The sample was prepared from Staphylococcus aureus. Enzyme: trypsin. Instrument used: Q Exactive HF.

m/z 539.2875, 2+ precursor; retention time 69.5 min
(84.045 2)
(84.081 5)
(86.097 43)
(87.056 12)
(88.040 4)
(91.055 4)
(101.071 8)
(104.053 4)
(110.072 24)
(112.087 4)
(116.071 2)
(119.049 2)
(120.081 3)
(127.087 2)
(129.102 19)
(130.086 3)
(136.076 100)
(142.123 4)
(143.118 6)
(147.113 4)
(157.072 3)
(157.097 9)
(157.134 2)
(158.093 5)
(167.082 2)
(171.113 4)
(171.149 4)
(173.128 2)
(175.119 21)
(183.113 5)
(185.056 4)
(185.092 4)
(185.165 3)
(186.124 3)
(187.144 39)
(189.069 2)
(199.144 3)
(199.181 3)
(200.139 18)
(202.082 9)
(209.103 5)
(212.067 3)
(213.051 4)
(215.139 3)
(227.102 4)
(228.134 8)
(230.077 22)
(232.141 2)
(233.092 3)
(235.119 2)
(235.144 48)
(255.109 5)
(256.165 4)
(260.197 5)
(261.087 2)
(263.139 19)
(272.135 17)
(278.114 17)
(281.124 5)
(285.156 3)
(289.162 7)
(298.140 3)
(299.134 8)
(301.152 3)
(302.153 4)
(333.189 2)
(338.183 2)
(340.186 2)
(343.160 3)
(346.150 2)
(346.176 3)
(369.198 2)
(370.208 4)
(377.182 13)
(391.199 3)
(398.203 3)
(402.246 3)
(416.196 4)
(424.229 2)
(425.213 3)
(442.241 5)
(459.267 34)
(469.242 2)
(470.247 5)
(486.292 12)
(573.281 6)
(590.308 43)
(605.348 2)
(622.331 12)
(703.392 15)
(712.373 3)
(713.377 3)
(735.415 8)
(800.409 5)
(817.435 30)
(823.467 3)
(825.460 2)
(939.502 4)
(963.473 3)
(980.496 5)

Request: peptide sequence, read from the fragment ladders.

The precursor sits at m/z 539.2875 with charge 2+, so the neutral mass is 1076.560 Da.

The y series goes from the C-terminus, and its starting value is water plus a proton (19.018):
y1 175.119: +156.101 = R
y2 289.162: +114.043 = N
y3 402.246: +113.084 = L/I
y4 459.267: +57.021 = G
y5 622.331: +163.064 = Y
y6 735.415: +113.084 = L/I
From the last y ion to the intact peptide (MH+): 342.15 = an open gap

The b series goes from the N-terminus, and its starting value is a proton (1.007):
b2 230.077: +229.070 = a mass that would fit D + N
b3 343.160: +113.083 = L/I

What the steps support is [gap 229.070]LLYGLNR; they leave the rest open. Leu and Ile weigh the same, so both are written L.

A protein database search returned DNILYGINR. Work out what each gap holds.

The gap of 229.070 is DN, calculated 229.070.
Calculated mass 1076.561 Da; observed 1076.560 Da.

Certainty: 0.99
Peak assignments: Imm-Y (136.076), Imm-L/I (86.097), y4 (459.267), b2 (230.077), y1 (175.119), y2-NH3 (272.135), Imm-N (87.056), y5 (622.331), a2 (202.082), y6 (735.415), y2 (289.162), y4-NH3 (442.241), y1-NH3 (158.093), a1 (88.040), Imm-R-NH3 (112.087), b2-NH3 (213.051), b2-H2O (212.067), int. GIN (285.156), b3 (343.160), y3 (402.246)
Probably co-isolated: GVVVIAHNILEHTGR [z=3] - b2 (157.097), y2 (232.141), b3 (256.165), y3 (333.189), y4 (470.247), y6 (712.373), y7 (825.460), y8 (939.502)